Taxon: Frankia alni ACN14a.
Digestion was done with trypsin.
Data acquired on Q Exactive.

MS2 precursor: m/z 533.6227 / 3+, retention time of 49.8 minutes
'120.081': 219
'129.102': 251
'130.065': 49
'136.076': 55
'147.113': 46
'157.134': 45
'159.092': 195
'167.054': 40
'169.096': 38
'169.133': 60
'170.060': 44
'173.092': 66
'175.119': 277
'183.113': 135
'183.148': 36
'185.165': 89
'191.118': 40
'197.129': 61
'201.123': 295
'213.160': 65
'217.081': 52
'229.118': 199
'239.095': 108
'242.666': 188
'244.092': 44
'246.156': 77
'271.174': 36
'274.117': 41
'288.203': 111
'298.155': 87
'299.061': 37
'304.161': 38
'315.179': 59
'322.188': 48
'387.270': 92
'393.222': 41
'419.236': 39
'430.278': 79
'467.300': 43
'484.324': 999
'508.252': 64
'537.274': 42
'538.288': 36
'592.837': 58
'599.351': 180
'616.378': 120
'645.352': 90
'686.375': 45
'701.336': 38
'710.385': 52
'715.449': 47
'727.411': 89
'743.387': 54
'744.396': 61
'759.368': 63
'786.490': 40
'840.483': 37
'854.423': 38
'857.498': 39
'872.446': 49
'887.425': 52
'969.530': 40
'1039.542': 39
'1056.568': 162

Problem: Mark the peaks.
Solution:
159.092,W immonium
169.133,int PV-CO
175.119,y1
185.165,int VI-CO
197.129,int PV
201.123,a2
213.160,int VI
217.081,int SE
229.118,b2
242.666,y4++
244.092,int QD
271.174,y2-NH3
288.203,y2
315.179,int WK
387.270,y3
467.300,y4-NH3
484.324,y4
592.837,y10++
599.351,y5
710.385,y6-NH3
727.411,y6
743.387,y12++
759.368,b6
872.446,b7
969.530,y8
1039.542,y9-NH3
1056.568,y9

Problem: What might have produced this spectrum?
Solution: LDWKSELQDPVIR (confidence 0.99)

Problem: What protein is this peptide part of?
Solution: Sulfurtransferase (FRAAL0943, Q0RS56), residues 39 to 51.